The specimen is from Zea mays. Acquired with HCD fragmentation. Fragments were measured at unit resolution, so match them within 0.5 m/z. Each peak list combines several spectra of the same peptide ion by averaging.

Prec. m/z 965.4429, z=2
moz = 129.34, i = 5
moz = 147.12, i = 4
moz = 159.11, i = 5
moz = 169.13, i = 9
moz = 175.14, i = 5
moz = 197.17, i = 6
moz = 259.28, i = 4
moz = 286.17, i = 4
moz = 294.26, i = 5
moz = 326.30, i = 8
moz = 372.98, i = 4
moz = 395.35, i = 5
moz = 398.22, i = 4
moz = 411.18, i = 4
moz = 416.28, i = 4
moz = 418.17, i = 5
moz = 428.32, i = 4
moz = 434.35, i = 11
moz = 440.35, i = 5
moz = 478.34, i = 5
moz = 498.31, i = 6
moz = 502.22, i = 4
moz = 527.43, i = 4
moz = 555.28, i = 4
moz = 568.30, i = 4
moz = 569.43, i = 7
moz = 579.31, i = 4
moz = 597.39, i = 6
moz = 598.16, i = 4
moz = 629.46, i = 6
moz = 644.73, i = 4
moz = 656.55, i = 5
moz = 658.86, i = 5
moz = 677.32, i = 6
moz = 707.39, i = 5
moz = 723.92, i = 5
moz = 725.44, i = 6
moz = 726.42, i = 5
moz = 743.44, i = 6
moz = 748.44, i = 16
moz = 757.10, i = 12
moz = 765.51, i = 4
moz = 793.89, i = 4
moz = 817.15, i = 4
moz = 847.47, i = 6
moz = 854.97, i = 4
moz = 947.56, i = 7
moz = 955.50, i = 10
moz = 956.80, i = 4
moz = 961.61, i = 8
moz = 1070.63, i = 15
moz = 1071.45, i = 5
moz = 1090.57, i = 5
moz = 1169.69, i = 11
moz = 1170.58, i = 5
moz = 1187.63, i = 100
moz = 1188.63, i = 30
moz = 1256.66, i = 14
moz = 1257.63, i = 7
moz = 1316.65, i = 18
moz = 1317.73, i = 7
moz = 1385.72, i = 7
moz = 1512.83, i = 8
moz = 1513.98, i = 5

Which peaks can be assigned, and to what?
175.14 -> y1; 259.28 -> y2-NH3; 286.17 -> b3-H2O; 416.28 -> y4-H2O; 418.17 -> b4; 434.35 -> y4; 498.31 -> b5-NH3; 597.39 -> b6-NH3; 658.86 -> y12²⁺; 677.32 -> y6; 725.44 -> b7-H2O; 743.44 -> b7; 748.44 -> y7; 757.10 -> y14²⁺; 847.47 -> y8; 961.61 -> y9; 1090.57 -> y10; 1169.69 -> y11-H2O; 1187.63 -> y11; 1188.63 -> y11 isotope; 1316.65 -> y12; 1317.73 -> y12 isotope; 1512.83 -> y14; 1513.98 -> y14 isotope

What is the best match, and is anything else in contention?
STDNPVEPENVAQDSATR
Estimated confidence: near certain, 99%

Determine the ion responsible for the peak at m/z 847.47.
m/z 847.47 = y8; the last 8 residues (VAQDSATR), charge 1+.